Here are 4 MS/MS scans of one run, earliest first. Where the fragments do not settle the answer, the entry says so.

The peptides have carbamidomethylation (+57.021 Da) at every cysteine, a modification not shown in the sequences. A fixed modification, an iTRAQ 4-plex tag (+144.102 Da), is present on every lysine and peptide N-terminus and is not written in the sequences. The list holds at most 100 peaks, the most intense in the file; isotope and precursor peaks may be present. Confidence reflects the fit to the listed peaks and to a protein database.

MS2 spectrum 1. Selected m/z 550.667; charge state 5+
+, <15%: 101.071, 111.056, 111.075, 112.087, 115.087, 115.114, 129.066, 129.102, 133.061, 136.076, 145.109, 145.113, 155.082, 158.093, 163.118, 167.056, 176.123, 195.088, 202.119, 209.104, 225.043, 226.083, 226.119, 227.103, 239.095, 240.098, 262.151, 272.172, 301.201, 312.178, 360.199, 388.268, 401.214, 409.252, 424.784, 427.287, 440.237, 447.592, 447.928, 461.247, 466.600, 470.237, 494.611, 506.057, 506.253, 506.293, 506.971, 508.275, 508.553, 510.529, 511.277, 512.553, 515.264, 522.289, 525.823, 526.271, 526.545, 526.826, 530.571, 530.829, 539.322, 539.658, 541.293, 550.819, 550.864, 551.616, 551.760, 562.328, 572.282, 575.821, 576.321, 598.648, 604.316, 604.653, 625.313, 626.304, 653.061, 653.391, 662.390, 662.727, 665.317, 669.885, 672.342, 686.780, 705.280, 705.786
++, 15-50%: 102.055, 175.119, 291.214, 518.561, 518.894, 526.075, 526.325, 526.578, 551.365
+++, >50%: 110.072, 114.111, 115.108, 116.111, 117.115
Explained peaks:
reporter: 114.11
reporter: 116.11
reporter: 115.11
immonium H: 110.07
reporter: 117.12
y1: 175.12
immonium E: 102.06
y4: 440.24
whole tag: 145.11
y13²⁺: 705.28
immonium R-NH3: 112.09
immonium Q: 101.07
b7³⁺: 409.25
y5: 511.28
b8³⁺: 447.59
y6: 625.31
b9³⁺: 466.60
reporter: 115.11
y13²⁺ M+1: 705.79
y2: 312.18
y1-NH3: 158.09
b8³⁺ M+1: 447.93
immonium H M+1: 111.08
y1 M+1: 176.12
Suggested sequence: LKGNKHDDGTQS[Phospho]DSENAGAHR
Probability correct: 0.40
Alternative assignments: LKGNKHDDGTQSDS[Phospho]ENAGAHR (0.40); LKGNKHDDGT[Phospho]QSDSENAGAHR (0.10)
Measured neutral mass: 2748.299 Da

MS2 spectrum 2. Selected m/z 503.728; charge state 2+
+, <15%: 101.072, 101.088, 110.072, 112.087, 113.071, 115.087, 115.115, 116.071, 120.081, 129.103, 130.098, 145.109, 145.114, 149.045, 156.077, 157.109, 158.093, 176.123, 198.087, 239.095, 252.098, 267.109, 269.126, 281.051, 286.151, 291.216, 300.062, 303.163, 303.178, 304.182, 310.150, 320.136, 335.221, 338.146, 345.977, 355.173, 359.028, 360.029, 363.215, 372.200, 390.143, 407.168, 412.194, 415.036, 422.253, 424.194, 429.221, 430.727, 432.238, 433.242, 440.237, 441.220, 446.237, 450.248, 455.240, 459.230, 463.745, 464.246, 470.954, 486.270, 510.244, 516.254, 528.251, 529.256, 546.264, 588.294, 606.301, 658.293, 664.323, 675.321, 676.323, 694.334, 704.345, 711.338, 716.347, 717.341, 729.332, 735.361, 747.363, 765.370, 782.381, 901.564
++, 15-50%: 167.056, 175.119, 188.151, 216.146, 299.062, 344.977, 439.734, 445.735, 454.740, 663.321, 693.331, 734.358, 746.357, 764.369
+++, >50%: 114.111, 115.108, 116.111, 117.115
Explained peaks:
reporter: 116.11
reporter: 114.11
reporter: 115.11
reporter: 117.12
b6-H3PO4: 734.36
y1: 175.12
precursor-H3PO4²⁺: 454.74
b1: 216.15
y6-H3PO4: 693.33
a1: 188.15
y2: 303.18
whole tag: 145.11
b3-H2O: 432.24
immonium R-NH3: 112.09
b6-H3PO4 M+1: 735.36
y1-NH3: 158.09
precursor-H3PO4²⁺ M+1: 455.24
y5-H3PO4: 546.26
b3: 450.25
b2: 363.22
a3: 422.25
y2-NH3: 286.15
y6-H3PO4 M+1: 694.33
immonium F: 120.08
reporter: 115.12
y4-H3PO4: 459.23
y1-H2O: 157.11
a2: 335.22
y3-H3PO4: 372.20
y1 M+1: 176.12
b3-H2O M+1: 433.24
y2 M+1: 304.18
immonium Q: 101.07
b5-H3PO4: 606.30
Suggested sequence: AFSSS[Phospho]QR
Probability correct: 0.90
Alternative assignments: AFSS[Phospho]SQR (0.05)
Formula: C36[13C]3H64N12[15N]O16P | Monoisotopic mass: 1005.4403 Da | Measured neutral mass: 1005.441 Da

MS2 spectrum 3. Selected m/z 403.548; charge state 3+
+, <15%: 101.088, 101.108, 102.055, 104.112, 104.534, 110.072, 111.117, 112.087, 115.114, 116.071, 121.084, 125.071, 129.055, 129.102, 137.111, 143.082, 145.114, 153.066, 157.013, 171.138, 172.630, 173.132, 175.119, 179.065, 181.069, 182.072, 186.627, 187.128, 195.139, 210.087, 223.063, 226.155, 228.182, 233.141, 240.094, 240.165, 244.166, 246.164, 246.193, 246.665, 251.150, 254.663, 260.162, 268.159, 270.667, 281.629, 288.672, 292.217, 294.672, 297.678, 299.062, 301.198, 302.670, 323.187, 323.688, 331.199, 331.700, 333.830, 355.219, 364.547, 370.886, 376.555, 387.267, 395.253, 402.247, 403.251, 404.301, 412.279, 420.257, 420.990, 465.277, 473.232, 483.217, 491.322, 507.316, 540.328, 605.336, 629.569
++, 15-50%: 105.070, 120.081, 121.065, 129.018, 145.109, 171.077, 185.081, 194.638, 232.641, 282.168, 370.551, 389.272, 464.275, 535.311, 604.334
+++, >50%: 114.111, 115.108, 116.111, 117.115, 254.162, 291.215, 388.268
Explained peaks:
y2: 388.27
reporter: 116.11
reporter: 115.11
y1: 291.22
reporter: 114.11
reporter: 117.12
y2²⁺: 194.64
b3-H3PO4²⁺: 232.64
whole tag: 145.11
b3-H3PO4: 464.28
b1: 282.17
b4-H3PO4: 535.31
y2 M+1: 389.27
immonium H: 110.07
b4-H3PO4²⁺: 268.16
b2: 395.25
y1 M+1: 292.22
y2²⁺ M+1: 195.14
b3-H3PO4²⁺ M+1: 233.14
b3-H3PO4 M+1: 465.28
reporter: 115.11
b3²⁺: 281.63
Suggested sequence: HLS[Phospho]ASTPK
Probability correct: 0.98
Formula: C44[13C]6H86N13[15N]2O17P | Monoisotopic mass: 1207.6206 Da | Measured neutral mass: 1207.622 Da

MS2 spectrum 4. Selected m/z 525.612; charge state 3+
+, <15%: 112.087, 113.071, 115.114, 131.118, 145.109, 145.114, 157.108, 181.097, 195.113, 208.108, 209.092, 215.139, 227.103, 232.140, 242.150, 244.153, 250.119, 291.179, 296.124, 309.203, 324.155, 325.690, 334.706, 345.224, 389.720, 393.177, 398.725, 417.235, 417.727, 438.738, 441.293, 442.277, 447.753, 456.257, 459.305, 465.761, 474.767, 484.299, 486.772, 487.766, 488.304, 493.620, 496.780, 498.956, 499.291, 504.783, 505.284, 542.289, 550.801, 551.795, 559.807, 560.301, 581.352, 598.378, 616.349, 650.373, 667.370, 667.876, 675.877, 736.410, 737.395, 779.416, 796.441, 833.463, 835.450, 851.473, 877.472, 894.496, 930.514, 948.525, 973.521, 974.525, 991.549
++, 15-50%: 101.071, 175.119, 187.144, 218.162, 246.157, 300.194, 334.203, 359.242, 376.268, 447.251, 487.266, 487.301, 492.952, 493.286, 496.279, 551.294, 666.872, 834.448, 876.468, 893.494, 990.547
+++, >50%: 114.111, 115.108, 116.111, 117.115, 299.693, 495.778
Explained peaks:
y9-H3PO4²⁺: 495.78
reporter: 114.11
y5²⁺: 299.69
reporter: 116.11
reporter: 115.11
reporter: 117.12
y9-H3PO4²⁺ M+1: 496.28
b3: 487.30
y8-H3PO4²⁺: 447.25
immonium Q: 101.07
precursor-H3PO4³⁺: 492.95
b2: 359.24
b1: 246.16
y5²⁺ M+1: 300.19
a1: 218.16
precursor-H3PO4³⁺ M+1: 493.29
y9-H3PO4: 990.55
y8-H3PO4: 893.49
y1: 175.12
y6-H3PO4²⁺: 334.20
y8-H3PO4²⁺ M+1: 447.75
y3: 345.22
a3: 459.31
whole tag: 145.11
immonium R-NH3: 112.09
y5-NH3²⁺: 291.18
y9-H3PO4²⁺ M+2: 496.78
y9-H3PO4 M+1: 991.55
y7-H3PO4²⁺: 398.73
b3 M+1: 488.30
y11-H3PO4²⁺: 616.35
PP internal: 195.11
y5-NH3: 581.35
y2: 232.14
PE-H2O internal: 209.09
LQ internal: 242.15
y8-H3PO4 M+1: 894.50
precursor-H3PO4³⁺ M+2: 493.62
PPE internal: 324.16
y10-H3PO4²⁺: 559.81
y7-H3PO4: 796.44
y4-NH3: 484.30
y5: 598.38
y6-H3PO4²⁺ M+1: 334.71
PE internal: 227.10
reporter: 115.11
y1-H2O: 157.11
Suggested sequence: TLQPPES[Phospho]PRLGR
Probability correct: 0.99
Formula: C62[13C]3H112N20[15N]O22P | Monoisotopic mass: 1573.8099 Da | Measured neutral mass: 1573.814 Da

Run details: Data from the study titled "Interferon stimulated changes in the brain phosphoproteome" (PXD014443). Taxon: Mus musculus. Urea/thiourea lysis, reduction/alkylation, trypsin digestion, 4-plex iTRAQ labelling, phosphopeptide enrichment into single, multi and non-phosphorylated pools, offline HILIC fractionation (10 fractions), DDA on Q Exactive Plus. Conditions of this sample: material: primary astrocytes; extract: singly phosphorylated peptides; fraction: 2. Protein digestion was performed with trypsin.